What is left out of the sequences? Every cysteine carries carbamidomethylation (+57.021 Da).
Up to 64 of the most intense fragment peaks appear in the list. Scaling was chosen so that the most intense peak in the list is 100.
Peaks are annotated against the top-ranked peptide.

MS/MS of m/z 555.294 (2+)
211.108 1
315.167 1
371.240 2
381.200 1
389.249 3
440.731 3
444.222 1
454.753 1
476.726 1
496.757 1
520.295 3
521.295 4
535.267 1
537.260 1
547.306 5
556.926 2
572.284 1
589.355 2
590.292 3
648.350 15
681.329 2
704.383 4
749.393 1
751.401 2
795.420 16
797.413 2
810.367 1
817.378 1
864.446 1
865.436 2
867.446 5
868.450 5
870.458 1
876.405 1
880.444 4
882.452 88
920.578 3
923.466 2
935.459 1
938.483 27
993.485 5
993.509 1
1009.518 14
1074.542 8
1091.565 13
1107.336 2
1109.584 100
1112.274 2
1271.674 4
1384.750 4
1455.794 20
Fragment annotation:
211.108,b2-NH3
315.167,b3
371.240,y2-H2O
389.249,y2
444.222,b4-H2O
496.757,y7-H2O++
520.295,y3
572.284,b5-H2O
590.292,b5
648.350,y4
795.420,y5
864.446,y6-H2O
865.436,y6-NH3
882.452,y6
935.459,b7
993.485,y7-NH3
1109.584,prec
First choice: VQSFQMK(hib)R, good
Mods: hydroxyisobutyrylation on K7; Theoretical neutral mass: 1108.5699 Da; Matched intensity: 62%; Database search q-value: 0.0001; Protein: Vacuolar protein sorting-associated protein 35 (Vps35, Q9EQH3); Observed mass: 1108.573 Da

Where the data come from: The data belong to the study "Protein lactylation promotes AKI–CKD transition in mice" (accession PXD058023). The sample under study is from Mus musculus. Sample details: material: kidney. Enzyme: trypsin. MS/MS acquired on timsTOF Pro. These are deconvoluted peaks, so an ion of higher charge, the precursor included, can appear at its 1+ m/z.